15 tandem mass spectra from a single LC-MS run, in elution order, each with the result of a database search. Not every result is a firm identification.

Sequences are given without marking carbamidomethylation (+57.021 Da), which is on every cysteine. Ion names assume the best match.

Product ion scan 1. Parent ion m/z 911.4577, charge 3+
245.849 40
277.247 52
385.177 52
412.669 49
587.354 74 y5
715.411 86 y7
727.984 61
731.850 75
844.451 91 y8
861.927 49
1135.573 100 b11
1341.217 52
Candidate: LPSGQLVHSSESSTSVYQEGAAVELR picked at isotope +1
Reliability: low

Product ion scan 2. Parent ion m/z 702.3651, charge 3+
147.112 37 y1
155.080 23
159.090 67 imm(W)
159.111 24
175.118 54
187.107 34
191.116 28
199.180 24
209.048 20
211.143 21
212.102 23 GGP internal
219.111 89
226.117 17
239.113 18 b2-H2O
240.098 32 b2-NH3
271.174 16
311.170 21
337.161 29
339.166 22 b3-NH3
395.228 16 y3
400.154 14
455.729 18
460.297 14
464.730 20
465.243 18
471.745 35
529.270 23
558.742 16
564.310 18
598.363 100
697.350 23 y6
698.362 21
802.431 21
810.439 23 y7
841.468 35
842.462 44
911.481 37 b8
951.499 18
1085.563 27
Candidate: QQVLQAWGGPQTINTSFTK picked at isotope +1
Reliability: fairly high
Mods: none; Backbone bonds with an ion: 5 of 18

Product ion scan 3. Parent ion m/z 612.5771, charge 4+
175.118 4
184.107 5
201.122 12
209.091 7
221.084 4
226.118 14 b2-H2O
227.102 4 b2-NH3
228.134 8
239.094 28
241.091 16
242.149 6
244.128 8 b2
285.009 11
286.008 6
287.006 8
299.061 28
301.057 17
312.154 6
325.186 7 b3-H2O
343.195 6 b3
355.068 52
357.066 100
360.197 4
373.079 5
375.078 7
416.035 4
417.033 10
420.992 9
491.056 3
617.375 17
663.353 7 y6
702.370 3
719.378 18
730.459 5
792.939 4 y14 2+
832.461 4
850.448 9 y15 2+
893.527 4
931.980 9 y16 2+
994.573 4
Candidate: DKVGALYDLLRPFASHGLNMTK picked at isotope +1
Reliability: fairly high
Mods: none; Backbone bonds with an ion: 6 of 21

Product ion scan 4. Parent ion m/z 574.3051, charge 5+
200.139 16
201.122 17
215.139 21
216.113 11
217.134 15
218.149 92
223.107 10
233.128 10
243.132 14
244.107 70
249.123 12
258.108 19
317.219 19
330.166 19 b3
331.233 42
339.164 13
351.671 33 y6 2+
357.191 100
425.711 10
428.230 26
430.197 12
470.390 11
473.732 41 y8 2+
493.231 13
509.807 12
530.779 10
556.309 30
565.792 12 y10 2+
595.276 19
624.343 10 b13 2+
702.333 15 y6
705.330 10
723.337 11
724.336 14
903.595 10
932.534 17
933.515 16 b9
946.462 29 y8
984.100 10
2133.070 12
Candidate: TDIAKPLHGLGSGVFEIALPFHGDAFR picked at isotope +2
Reliability: low

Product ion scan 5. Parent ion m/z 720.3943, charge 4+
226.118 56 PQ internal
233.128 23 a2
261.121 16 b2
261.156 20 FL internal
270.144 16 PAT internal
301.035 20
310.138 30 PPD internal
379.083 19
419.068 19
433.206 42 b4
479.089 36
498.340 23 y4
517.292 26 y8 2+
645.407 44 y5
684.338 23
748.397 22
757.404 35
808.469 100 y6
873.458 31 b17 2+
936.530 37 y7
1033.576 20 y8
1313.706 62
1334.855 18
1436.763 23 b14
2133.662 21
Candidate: YPATPVSPASRPVLPPDVPQYFLPLR picked at isotope +1
Reliability: fairly high
Mods: none; Backbone bonds with an ion: 9 of 25

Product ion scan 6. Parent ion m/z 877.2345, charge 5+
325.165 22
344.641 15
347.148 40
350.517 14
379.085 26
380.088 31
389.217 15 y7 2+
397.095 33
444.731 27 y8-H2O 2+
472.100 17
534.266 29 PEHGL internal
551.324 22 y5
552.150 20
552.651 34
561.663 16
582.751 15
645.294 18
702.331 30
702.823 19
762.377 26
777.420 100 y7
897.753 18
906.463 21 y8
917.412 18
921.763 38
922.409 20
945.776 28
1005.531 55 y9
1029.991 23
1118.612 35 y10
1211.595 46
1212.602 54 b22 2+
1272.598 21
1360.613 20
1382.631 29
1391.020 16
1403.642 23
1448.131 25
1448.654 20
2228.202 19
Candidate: ALAPGLFMYHCASPVPNPHIHLAN[+0.9840]GMYGMILVEPEHGLPK picked at isotope +2
Reliability: low

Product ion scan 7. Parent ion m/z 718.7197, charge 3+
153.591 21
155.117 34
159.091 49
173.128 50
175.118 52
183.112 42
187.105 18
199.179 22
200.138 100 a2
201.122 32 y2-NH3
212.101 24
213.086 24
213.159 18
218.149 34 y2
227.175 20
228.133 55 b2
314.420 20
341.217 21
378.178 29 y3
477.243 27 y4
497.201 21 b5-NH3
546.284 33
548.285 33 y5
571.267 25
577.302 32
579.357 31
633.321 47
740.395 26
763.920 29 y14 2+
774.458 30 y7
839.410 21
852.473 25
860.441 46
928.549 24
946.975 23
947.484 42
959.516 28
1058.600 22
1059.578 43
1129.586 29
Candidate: NLGNDIPDRAVDVLLAVCAK picked at isotope +1
Reliability: fairly high
Mods: only the fixed ones; Backbone bonds with an ion: 7 of 19

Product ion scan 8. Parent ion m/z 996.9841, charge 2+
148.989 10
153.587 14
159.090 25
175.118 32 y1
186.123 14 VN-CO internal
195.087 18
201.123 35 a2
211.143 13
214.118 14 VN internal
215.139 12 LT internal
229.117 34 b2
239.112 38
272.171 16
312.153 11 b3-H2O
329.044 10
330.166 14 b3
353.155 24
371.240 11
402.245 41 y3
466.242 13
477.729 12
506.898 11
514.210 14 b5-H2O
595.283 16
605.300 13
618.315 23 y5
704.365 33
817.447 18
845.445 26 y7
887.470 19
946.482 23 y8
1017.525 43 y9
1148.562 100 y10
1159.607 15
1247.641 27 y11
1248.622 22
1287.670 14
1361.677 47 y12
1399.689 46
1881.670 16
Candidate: DLTDSVNVMATNLTDQVR picked at isotope +1
Reliability: high
Mods: none; Backbone bonds with an ion: 11 of 17

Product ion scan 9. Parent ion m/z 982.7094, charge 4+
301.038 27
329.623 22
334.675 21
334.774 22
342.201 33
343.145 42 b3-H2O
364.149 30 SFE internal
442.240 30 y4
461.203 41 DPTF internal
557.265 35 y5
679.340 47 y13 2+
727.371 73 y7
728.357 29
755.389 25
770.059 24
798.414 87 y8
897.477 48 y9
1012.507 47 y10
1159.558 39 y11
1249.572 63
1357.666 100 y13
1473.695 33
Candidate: MTQEGQSFEAVLKDAQQAGYAEADPTFDVAGIDSAHK picked at isotope +2
Reliability: low

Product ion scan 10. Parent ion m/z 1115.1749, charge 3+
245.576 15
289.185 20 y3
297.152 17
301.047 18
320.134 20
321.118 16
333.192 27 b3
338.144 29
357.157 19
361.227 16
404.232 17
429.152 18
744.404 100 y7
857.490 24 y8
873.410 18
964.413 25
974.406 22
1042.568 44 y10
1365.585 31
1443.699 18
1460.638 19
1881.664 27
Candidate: FKGQMMGGMGGEAGMASAAEAMAQGQLPWTAAAK picked at isotope +1
Reliability: low

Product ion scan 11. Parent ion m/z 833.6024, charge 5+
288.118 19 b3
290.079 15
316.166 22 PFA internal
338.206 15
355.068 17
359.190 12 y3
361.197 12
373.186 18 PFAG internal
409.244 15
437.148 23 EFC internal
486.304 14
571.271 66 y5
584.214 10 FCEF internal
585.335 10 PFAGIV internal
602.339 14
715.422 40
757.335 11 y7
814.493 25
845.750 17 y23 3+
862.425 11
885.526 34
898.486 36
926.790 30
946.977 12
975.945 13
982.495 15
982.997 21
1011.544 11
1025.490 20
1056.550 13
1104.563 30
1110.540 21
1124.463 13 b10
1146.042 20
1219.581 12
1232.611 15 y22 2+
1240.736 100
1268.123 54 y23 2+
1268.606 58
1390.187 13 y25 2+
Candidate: GTEVTAEFCEFLPFAGIVVNTRPFKVEN[+0.9840]HDADPDDPK picked at isotope +1
Reliability: low
Other possibilities: GTEVTAEFCEFLPFAGIVVN[+0.9840]TRPFKVENHDADPDDPK picked at isotope +1 - low

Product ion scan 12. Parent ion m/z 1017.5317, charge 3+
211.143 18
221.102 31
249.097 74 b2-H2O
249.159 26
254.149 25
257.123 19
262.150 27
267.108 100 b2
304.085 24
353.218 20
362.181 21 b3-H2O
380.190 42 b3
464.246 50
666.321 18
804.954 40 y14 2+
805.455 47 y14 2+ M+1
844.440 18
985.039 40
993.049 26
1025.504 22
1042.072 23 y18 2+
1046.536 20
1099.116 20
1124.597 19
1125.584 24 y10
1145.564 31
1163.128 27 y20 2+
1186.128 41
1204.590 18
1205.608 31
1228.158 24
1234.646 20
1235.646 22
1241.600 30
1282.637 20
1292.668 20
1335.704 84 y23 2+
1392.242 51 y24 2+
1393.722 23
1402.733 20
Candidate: EHLSEEELVIFDILTRPAPELSVQER picked at isotope +1
Reliability: low

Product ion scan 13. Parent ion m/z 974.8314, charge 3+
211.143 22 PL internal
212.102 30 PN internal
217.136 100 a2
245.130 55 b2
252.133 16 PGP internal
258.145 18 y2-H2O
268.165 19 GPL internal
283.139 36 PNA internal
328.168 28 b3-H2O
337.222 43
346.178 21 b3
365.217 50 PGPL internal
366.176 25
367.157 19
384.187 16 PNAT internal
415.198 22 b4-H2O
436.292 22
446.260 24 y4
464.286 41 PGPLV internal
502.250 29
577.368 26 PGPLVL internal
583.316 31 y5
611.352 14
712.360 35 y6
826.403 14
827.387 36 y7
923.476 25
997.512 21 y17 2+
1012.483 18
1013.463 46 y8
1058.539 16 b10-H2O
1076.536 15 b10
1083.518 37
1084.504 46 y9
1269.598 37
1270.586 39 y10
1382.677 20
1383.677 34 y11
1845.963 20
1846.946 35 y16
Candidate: MLTSPNATIFPGPLVLWAWN[+0.9840]EHAVEK
Reliability: medium
Other possibilities: MLTSPNATIFPGPLVLWAWNEHAVEK picked at isotope +1 - very low

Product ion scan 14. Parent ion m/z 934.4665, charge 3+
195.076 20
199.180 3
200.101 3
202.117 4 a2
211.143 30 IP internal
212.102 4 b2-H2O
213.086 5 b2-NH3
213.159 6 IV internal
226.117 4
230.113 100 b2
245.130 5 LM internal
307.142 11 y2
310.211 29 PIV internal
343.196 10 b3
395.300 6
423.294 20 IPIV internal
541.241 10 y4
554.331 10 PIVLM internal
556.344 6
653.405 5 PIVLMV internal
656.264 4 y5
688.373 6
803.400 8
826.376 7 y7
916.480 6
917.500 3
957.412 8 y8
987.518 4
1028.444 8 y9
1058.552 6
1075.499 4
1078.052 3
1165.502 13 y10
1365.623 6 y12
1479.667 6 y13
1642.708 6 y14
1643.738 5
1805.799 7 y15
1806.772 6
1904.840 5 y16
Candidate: TQIPIVLMVYYNSIHAMGLDSFCK picked at isotope +1
Reliability: high
Mods: only the fixed ones; Backbone bonds with an ion: 14 of 23

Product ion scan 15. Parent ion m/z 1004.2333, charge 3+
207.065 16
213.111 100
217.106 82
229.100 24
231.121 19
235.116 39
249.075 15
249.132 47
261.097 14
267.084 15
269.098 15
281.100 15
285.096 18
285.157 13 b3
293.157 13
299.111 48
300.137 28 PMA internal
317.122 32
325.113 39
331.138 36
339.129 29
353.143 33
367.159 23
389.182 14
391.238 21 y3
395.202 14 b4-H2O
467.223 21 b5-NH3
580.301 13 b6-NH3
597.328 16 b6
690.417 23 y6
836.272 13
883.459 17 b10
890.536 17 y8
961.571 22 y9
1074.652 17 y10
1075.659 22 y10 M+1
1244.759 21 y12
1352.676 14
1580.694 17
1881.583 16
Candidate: QVGQAIAASGILDQPMALGILAVTSLVLMK picked at isotope +2
Reliability: fairly high
Mods: none; Backbone bonds with an ion: 9 of 29

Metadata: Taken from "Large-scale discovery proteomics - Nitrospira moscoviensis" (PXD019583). The sample under study is from Nitrospira moscoviensis. The sample: run type: fraction series; strain: M-1; genome: NZ_CP011801.1; material: cells; medium: NOB mineral salts medium with nitrite; setting: membrane bioreactor, steady state; extract: soluble protein fraction, high pH reversed-phase fractionated; fraction: high pH fraction 8. Digestion enzyme: trypsin. Acquired on Q Exactive.